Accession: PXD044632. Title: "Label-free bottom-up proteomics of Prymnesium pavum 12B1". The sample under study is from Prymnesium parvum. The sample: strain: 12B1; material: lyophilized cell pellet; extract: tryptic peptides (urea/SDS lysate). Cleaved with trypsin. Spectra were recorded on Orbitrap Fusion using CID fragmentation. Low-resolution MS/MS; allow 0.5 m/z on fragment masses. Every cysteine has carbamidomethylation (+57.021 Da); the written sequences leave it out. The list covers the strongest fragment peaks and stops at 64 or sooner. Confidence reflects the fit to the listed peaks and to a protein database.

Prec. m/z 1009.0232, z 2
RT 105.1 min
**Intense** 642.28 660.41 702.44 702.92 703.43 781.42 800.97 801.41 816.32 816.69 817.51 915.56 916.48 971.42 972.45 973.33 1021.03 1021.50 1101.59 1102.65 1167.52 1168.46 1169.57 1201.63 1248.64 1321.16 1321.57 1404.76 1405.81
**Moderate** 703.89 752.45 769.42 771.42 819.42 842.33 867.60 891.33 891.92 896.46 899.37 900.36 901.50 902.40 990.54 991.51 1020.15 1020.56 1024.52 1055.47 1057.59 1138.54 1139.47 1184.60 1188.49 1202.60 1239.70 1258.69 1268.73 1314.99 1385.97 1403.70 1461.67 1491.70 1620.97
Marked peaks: 660.41 y6; 816.32 y8 +GV; 915.56 y9 +V; 1101.59 y11 +GE; 1248.64 y12 +F; 1491.70 y14 +NE; 1620.97 y15 +E; 867.60 y16 2+ +I; 769.42 b7; 1201.63 b11; 1258.69 b12 +G; 752.45 b7-NH3; 899.37 b8-NH3; 1184.60 b11-NH3; 1202.60 b11 13C
Call: IAVIENEFGEVGVDDALVK
Conf.: 99%
Modified residues: none | Elemental formula: C90H145N21O31 | Monoisotopic mass: 2016.0415 Da | Mass error: -4.8 ppm | Stretches of unproven order: I1-V3, N6-E7, G9-E10, D14-K19